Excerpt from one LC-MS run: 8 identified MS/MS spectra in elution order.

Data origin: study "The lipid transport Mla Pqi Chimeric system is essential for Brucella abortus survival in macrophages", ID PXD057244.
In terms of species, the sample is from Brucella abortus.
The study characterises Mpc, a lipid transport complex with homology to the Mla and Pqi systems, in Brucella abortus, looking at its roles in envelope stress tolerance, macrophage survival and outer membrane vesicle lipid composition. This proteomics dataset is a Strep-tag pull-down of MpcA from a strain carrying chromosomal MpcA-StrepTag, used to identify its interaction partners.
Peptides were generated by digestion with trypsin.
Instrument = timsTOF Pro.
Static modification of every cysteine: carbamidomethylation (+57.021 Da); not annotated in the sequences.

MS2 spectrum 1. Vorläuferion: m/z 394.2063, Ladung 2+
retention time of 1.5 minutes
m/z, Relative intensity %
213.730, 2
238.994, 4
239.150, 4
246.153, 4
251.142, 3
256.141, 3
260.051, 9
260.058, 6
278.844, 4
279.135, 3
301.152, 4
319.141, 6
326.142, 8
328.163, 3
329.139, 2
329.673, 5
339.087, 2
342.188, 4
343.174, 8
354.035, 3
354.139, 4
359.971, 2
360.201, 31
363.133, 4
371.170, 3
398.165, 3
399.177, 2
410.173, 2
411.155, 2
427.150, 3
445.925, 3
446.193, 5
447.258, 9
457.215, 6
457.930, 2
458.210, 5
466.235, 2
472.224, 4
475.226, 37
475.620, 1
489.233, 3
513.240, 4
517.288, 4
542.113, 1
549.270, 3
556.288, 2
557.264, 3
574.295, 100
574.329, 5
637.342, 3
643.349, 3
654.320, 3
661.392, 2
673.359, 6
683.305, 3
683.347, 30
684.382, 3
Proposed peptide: NVVDNAR
Probability: 0.99
Modifications: none; Monoisotopic mass: 786.3984 Da; Mass error: -0.5 ppm; Share of listed intensity explained: 52%; Bond coverage: 5 of 6; Protein: Serine hydroxymethyltransferase (glyA, Q57DY5); Measured neutral mass: 786.398 Da
Ion assignments: y2 (246.153); y3 (360.201); y4 (475.226); y5 (574.295); y6 (673.359); y3-H2O (342.188); y3-NH3 (343.174); y4-H2O (457.215); y5-H2O (556.288); y5-NH3 (557.264); y5-NH3++ (279.135)

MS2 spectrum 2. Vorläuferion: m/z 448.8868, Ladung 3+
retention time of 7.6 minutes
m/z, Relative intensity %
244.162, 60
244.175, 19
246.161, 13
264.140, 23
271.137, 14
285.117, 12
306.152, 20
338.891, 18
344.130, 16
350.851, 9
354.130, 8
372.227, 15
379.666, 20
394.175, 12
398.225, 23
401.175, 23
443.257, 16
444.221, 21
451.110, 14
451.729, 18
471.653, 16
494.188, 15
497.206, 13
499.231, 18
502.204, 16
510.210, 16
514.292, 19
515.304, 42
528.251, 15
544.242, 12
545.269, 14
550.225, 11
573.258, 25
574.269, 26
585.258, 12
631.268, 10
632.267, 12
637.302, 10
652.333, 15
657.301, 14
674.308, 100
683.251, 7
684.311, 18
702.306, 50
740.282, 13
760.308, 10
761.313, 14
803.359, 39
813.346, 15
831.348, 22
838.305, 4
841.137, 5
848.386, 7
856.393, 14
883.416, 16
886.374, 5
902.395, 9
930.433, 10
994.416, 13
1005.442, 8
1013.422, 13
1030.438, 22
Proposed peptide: ASREEEEAAQPK
Probability: 0.99
Modifications: none; Monoisotopic mass: 1343.6317 Da; Mass error: +5.1 ppm; Share of listed intensity explained: 35%; Bond coverage: 8 of 11; Protein: Kinesin (BruAb1_1029, Q57DA5); Measured neutral mass: 1343.639 Da
Ion assignments: y2 (244.162); y3 (372.227); y4 (443.257); y5 (514.292); y11++ (637.302); b4 (444.221); b5 (573.258); b6 (702.306); b7 (831.348); b8 (902.395); y8-H2O (883.416); b7-H2O (813.346); a5 (545.269); a6 (674.308)

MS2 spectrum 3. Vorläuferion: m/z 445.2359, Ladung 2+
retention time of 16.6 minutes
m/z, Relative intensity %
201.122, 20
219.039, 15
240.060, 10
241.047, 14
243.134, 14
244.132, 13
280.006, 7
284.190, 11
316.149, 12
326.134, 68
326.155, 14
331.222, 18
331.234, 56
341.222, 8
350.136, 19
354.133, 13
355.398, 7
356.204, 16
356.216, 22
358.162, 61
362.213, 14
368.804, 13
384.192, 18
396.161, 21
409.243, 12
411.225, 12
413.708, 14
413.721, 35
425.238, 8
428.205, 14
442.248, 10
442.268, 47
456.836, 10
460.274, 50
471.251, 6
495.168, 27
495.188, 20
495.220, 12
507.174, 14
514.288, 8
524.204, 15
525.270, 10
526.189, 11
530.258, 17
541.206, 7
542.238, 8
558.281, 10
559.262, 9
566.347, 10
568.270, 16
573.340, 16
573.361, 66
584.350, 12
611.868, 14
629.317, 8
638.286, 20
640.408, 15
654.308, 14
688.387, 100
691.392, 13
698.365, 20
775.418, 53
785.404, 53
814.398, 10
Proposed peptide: NSDIELAK
Probability: 0.99
Modifications: none; Monoisotopic mass: 888.4553 Da; Mass error: +2.2 ppm; Share of listed intensity explained: 38%; Bond coverage: 5 of 7; Protein: ATP-dependent Clp protease ATP-binding subunit ClpX (clpX, Q9L7X5); Measured neutral mass: 888.457 Da
Ion assignments: y3 (331.234); y4 (460.274); y5 (573.361); y6 (688.387); y7 (775.418); y2-NH3 (201.122); y4-H2O (442.268); b6-H2O (654.308); SDI internal (316.149); IEL internal (356.216); DIE internal (358.162)

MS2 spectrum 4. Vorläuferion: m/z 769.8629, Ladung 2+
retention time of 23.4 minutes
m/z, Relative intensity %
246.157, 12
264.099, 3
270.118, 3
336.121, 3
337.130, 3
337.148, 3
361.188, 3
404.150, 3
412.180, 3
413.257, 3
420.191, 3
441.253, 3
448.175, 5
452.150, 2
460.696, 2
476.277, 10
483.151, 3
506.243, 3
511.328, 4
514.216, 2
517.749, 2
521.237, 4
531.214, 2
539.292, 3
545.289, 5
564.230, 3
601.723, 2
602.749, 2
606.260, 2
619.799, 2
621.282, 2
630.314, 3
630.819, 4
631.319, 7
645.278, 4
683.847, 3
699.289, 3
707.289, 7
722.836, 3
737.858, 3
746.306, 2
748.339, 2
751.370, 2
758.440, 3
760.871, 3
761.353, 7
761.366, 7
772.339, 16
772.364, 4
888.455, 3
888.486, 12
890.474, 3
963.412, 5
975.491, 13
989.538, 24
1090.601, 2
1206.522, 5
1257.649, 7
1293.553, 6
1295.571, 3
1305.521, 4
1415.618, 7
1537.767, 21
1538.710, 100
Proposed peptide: DYGDLSGLNKDDAR
Probability: 0.90
Modifications: none; Monoisotopic mass: 1537.7009 Da; Mass error: +6.7 ppm; Share of listed intensity explained: 38%; Bond coverage: 6 of 13; Protein: 2,3-bisphosphoglycerate-dependent phosphoglycerate mutase (gpmA, Q576R3); Measured neutral mass: 1537.711 Da
Ion assignments: y2 (246.157); y3 (361.188); y8 (888.455); y9 (975.491); y12++ (630.819); b3 (336.121); b5 (564.230); b12 (1293.553); precursor-NH3++ (761.353); precursor (1538.710)

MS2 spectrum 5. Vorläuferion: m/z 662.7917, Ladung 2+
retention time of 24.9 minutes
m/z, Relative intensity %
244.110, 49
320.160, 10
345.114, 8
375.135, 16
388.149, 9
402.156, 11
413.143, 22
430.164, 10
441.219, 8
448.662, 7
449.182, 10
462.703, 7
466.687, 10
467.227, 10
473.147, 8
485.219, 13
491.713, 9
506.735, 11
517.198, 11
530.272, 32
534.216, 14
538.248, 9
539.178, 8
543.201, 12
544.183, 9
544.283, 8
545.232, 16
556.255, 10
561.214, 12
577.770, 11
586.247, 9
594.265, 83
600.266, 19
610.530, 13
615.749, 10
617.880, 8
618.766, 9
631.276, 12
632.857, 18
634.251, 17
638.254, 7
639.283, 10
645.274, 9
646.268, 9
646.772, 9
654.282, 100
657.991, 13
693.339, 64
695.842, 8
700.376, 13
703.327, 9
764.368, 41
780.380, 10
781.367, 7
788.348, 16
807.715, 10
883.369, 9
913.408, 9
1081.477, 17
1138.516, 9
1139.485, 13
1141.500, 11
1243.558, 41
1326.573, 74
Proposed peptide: WGADMAVGSM(+15.99)QR
Probability: 0.99
Modifications: oxidation on M10; Monoisotopic mass: 1323.5700 Da; Mass error: -0.9 ppm; Share of listed intensity explained: 43%; Bond coverage: 7 of 11; Protein: Glycine dehydrogenase (decarboxylating) (gcvP, P62920); Measured neutral mass: 1323.569 Da
Ion assignments: y5 (594.265); y6 (693.339); y7 (764.368); y10 (1081.477); y11 (1138.516); b2 (244.110); b4 (430.164); b5 (561.214); b8 (788.348); y5-CH4SO (530.272); y7-CH4SO (700.376); b5-H2O (543.201); precursor-NH3++ (654.282); GADM internal (375.135)

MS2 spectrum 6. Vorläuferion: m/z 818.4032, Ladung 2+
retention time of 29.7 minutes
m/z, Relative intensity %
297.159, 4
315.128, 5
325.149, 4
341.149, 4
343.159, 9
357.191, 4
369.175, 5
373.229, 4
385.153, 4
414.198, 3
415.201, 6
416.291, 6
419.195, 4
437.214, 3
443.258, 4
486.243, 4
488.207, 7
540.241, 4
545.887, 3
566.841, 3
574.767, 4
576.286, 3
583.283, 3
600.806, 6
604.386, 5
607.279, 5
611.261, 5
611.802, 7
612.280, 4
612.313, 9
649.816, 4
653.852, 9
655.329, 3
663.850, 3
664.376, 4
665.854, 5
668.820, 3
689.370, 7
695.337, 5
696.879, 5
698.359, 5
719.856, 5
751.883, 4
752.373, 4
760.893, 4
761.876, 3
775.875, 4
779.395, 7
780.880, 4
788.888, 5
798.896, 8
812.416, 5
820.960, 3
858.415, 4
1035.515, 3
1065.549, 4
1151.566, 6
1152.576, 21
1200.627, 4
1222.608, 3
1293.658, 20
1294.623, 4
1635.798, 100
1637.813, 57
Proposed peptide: DQVAASGLDDKVFDR
Probability: 0.99
Modifications: none; Monoisotopic mass: 1634.7900 Da; Mass error: +1.1 ppm; Share of listed intensity explained: 39%; Bond coverage: 7 of 14; Protein: Signal recognition particle protein (ffh, Q57B63); Measured neutral mass: 1634.792 Da
Ion assignments: y3 (437.214); y5 (664.376); y6 (779.395); y10 (1151.566); y10++ (576.286); y11 (1222.608); y11++ (611.802); y12 (1293.658); y14++ (760.893); b3 (343.159); b4 (414.198); y3-H2O (419.195); y14-H2O++ (751.883); y14-NH3++ (752.373); b3-H2O (325.149); precursor (1635.798)

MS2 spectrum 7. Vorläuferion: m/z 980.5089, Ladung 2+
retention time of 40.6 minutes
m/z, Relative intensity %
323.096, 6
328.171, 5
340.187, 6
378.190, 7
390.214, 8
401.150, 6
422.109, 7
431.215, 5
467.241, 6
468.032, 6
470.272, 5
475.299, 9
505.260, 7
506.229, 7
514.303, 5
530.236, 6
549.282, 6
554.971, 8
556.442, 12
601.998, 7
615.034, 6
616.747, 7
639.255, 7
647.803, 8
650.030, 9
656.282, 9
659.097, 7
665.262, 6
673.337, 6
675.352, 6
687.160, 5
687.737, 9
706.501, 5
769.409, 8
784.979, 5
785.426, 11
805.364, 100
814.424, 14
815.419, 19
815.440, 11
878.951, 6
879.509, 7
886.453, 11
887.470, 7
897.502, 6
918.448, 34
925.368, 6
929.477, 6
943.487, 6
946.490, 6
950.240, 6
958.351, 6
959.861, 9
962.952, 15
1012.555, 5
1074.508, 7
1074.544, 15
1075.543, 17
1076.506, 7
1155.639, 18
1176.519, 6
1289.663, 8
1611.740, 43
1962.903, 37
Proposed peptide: FGQPEITLGVIPGM(+15.99)GGSQR
Probability: 0.90
Modifications: oxidation on M14; Monoisotopic mass: 1958.9884 Da; Mass error: +7.6 ppm; Share of listed intensity explained: 33%; Bond coverage: 6 of 18; Protein: enoyl-CoA hydratase (BruAb1_2157, Q57A82); Measured neutral mass: 1959.003 Da
Ion assignments: y3 (390.214); y8 (805.364); y9 (918.448); y11 (1074.544); y16++ (814.424); b8 (886.453); b9 (943.487); b11 (1155.639); PEI internal (340.187); y11 isotope (1075.543)

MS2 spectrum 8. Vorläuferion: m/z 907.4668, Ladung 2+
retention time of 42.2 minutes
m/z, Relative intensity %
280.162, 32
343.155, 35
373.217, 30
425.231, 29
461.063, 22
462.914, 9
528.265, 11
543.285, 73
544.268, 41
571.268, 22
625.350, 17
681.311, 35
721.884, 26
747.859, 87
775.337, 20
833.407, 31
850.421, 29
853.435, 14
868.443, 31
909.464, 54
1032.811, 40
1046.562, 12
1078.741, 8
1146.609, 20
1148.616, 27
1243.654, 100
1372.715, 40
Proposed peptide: IDVNEPSIPDTIEIMK
Probability: 0.90
Modifications: none; Monoisotopic mass: 1812.9179 Da; Mass error: +0.6 ppm; Share of listed intensity explained: 27%; Bond coverage: 4 of 15; Protein: ClpA, ATP-dependent Clp protease, ATP-binding subunit ClpA (clpA, Q57CX0); Measured neutral mass: 1812.919 Da
Ion assignments: y10 (1146.609); y11 (1243.654); y12 (1372.715); b5 (571.268); b8 (868.443); b8-H2O (850.421)